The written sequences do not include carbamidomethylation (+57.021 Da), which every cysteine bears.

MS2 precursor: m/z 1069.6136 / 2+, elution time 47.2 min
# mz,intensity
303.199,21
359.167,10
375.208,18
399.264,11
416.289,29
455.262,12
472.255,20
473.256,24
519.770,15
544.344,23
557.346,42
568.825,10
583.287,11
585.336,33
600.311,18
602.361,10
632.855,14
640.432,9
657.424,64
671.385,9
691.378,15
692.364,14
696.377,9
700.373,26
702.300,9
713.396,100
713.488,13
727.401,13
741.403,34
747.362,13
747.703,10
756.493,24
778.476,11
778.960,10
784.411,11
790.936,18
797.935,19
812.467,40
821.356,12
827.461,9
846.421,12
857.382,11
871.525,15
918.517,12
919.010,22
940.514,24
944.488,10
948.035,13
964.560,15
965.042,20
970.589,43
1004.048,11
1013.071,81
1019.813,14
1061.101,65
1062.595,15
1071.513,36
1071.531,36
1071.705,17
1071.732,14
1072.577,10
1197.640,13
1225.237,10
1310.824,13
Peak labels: 303.199 y_3+, 416.289 y_4+, 544.344 y_5+, 657.424 y_6+, 756.493 y_7+, 871.525 y_8+, 970.589 y_9+, 964.560 y_17++, 1013.071 y_18++, 472.255 b_4+, 585.336 b_5+, 713.396 b_6+, 812.467 b_7+, 940.514 b_8+, 399.264 y_4-NH3+, 1004.048 y_18-H2O++, 696.377 b_6-NH3+, 557.346 a_5+, 1061.101 prec-NH3++, 359.167 int. PFN, 455.262 int. NLQV, 600.311 int. PFNLQ
Assignment: IPFNLQVQDLVDVLQIGVK - firm, 99%
Calculated mass: 2137.2147 Da | Precursor mass error: -1.0 ppm | Matched intensity: 53% | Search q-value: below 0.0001 | Neutral mass: 2137.213 Da

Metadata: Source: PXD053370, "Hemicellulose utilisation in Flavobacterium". Species of origin: Flavobacterium sp. F52. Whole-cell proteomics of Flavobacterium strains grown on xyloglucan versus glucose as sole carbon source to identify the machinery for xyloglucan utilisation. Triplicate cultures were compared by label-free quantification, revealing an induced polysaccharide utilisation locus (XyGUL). Enzyme: trypsin. Tandem mass spectra were obtained on Orbitrap Fusion.